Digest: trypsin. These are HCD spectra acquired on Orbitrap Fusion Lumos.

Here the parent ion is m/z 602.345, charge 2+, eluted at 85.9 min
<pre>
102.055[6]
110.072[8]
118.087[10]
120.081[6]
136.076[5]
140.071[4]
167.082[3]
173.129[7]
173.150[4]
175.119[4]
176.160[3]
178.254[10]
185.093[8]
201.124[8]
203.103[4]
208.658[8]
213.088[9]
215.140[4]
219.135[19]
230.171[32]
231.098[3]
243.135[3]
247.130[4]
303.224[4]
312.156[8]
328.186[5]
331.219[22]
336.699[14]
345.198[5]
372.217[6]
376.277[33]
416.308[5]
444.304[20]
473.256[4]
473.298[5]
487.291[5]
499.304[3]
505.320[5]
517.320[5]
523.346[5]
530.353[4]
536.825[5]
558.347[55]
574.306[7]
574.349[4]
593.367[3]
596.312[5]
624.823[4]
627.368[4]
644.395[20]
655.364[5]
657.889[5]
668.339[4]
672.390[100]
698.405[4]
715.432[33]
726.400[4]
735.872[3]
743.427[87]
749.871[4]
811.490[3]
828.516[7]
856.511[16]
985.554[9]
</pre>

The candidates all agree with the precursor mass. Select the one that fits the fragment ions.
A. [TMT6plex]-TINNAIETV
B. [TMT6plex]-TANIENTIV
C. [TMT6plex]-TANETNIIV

Answer: A ([TMT6plex]-TINNAIETV). In terms of matched b and y ions, the counts are 9 for A, 2 for B and 2 for C.

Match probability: 99%
Ion assignments: 118.087 [y1], 219.135 [y2], 331.219 [b1], 444.304 [b2], 558.347 [b3], 672.390 [b4], 743.427 [b5], 856.511 [b6], 985.554 [b7], 201.124 [y2-H2O], 655.364 [b4-NH3], 726.400 [b5-NH3], 303.224 [a1], 416.308 [a2], 530.353 [a3], 644.395 [a4], 715.432 [a5], 828.516 [a6], 203.103 [int(ET-CO)], 213.088 [int(ET-H2O)], 215.140 [int(IE-CO)], 231.098 [int(ET)], 243.135 [int(IE)], 102.055 [imm E], 230.171 [tag ion]